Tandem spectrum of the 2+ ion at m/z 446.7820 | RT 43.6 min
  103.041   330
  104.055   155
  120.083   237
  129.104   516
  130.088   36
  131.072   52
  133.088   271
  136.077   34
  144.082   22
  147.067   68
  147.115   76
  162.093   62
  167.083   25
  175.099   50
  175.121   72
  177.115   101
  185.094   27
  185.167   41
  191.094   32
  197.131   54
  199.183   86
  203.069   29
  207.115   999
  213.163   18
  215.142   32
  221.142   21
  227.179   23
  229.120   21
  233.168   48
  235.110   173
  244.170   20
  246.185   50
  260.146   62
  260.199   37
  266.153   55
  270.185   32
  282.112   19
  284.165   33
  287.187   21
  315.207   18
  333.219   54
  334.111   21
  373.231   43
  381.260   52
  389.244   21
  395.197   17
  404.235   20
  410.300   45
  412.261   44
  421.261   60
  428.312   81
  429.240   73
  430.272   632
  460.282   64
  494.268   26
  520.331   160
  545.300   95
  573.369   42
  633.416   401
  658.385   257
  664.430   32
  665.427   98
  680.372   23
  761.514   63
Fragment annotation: 633.416 is y5, 120.083 is imm(F), 520.331 is y4, 104.055 is imm(M), 175.121 is y1, 761.514 is y6, 260.146 is b2, 421.261 is y3, 381.260 is y6++, 373.231 is b3, 404.235 is y3-NH3
Assignment: MKLVFVR
Confidence: 99%
Molecular formula: C42H73N11O8S
Calculated mass: 891.5364 Da
Error: +14.6 ppm
Intensity explained: 20%
Precursor neutral mass: 891.549 Da
Probably mixed in: SFLDPSVK (2+, m/z 446.75): 147.115 is y1, 235.110 is b2, 246.185 is y2, 333.219 is y3, 430.272 is y4, 545.300 is y5, 658.385 is y6

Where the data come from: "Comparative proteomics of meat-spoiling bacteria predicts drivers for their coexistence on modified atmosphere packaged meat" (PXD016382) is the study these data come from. Protease used: trypsin. These are HCD spectra acquired on Q Exactive HF-X.